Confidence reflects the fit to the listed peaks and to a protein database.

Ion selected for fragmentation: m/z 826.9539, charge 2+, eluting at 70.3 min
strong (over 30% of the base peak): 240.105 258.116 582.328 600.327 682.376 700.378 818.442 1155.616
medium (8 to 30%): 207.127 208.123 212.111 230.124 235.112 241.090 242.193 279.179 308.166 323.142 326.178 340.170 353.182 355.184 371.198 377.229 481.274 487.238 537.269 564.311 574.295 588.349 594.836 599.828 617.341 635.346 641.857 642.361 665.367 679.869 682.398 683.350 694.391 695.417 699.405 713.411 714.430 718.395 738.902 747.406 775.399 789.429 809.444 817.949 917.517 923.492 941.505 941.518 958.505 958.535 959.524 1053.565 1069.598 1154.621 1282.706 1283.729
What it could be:
1. EQIKTLNNKFASFI (good, 90%)
Calculated monoisotopic mass: 1651.8934 Da | Error: -0.1 ppm | Cleavages seen: 6 of 13 | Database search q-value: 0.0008 | Stretches of unproven order: E1-I3, F10-I14
Peak annotations:
b3-H2O: 353.182
b3: 371.198
b4-H2O: 481.274
b5-H2O: 582.328
b10-H2O²⁺: 599.828
b5: 600.327
b11-H2O²⁺: 635.346
y11²⁺: 641.857
y11²⁺ M+1: 642.361
y6-H2O: 694.391
b6-H2O: 695.417
b6: 713.411
b7-H2O: 809.444
prec-H2O²⁺: 817.949
prec-NH3²⁺: 818.442
b8-H2O: 923.492
b8: 941.505
y9: 1053.565
b9: 1069.598
y10: 1154.621
y11: 1282.706

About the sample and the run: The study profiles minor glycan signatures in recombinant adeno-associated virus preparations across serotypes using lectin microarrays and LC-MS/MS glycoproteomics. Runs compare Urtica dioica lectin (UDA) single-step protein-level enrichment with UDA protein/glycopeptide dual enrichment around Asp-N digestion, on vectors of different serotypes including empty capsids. The sample: organism: adeno-associated virus (recombinant vector); strain: AAV serotype 5; material: purified recombinant AAV vector preparation. The protein sample was treated with Asp-N for digestion. Instrument | timsTOF fleX MALDI-2.